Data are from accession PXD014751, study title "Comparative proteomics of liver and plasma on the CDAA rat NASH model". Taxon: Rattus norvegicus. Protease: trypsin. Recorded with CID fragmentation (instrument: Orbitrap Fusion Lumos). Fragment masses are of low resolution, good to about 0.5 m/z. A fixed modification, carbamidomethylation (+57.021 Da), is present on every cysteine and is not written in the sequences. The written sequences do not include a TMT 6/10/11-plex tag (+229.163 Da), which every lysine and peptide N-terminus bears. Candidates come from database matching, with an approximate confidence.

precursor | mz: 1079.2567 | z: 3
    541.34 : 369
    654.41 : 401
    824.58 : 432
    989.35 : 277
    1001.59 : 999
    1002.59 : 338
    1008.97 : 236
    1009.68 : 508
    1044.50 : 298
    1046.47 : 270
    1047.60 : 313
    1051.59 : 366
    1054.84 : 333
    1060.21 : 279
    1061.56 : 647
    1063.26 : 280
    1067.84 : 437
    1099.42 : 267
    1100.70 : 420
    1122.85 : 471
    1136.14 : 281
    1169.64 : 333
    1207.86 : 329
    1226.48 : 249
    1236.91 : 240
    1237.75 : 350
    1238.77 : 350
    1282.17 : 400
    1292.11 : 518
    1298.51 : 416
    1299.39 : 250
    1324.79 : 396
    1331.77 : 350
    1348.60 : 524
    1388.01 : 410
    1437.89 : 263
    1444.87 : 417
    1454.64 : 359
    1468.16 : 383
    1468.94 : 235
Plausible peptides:
* VLVIGLGNSGCDIAAELSHVAQQVIISSR, 90%
Modifications: only the fixed ones; Elemental formula: C137[13C]4H240N39[15N]O44S; Bond coverage: 11 of 28; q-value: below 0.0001; Organism: Rattus norvegicus
Explained peaks: 1001.59 -> y9; 1348.60 -> y26 2+; 1292.11 -> y25 2+; 824.58 -> b6; 1100.70 -> y10; 1388.01 -> b25 2+; 654.41 -> b4; 1282.17 -> b23 2+; 1324.79 -> y12; 541.34 -> b3; 1454.64 -> y28 2+; 1237.75 -> y11; 1002.59 -> y9 iso1; 1437.89 -> y13